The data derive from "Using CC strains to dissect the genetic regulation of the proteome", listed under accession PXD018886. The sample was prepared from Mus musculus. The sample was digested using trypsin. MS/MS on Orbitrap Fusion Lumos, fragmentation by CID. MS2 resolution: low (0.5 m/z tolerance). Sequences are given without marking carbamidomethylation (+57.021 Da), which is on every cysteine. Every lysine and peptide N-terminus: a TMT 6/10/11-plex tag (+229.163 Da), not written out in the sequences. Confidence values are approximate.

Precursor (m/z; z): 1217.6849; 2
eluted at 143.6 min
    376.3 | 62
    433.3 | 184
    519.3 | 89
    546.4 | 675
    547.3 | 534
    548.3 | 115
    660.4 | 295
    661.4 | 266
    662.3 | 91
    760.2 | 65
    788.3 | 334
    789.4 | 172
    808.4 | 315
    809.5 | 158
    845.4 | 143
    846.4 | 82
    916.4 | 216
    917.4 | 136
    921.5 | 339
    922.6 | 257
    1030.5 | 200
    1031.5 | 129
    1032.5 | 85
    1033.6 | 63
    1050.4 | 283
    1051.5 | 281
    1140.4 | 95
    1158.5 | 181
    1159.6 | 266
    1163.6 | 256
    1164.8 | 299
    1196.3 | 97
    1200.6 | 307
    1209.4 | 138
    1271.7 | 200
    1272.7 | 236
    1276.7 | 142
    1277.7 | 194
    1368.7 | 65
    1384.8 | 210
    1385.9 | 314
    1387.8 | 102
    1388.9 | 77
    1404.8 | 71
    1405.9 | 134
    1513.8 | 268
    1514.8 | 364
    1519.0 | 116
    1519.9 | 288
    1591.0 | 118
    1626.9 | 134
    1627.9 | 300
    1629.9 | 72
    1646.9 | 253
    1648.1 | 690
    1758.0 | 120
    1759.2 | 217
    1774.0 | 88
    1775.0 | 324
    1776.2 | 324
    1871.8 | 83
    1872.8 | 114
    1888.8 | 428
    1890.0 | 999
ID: TSEIQGANQLLELFDLGK 99%
Modifications: only the fixed ones
Molecular formula: C103[13C]8H182N24[15N]2O34
Monoisotopic mass: 2433.3521 Da
Cleavages seen: 14 of 17
Neutral mass: 2433.355 Da
Interpreted peaks:
546.4  y3
1888.8  b15
921.5  y6
788.3  b5
1775.0  y14
1776.2  y14 13C
808.4  y5
660.4  b4
1050.4  y7
1513.8  b12
661.4  y4
922.6  y6 13C
1163.6  y8
1646.9  y13
916.4  b7
1384.8  b11
1030.5  b8
1271.7  b10
433.3  y2
1158.5  b9
789.4  b5 13C
809.5  y5 13C
845.4  b6
1276.7  y9
917.4  b7 13C
1626.9  b13
1031.5  b8 13C
1519.0  y11
1872.8  b15-NH3 13C
1387.8  y10-NH3
662.3  y4 13C
519.3  a3
1774.0  b14
1871.8  b15-NH3
846.4  b6 13C
1388.9  y10-NH3 13C
1629.9  y13-NH3
1404.8  y10
760.2  y11^2+
376.3  y1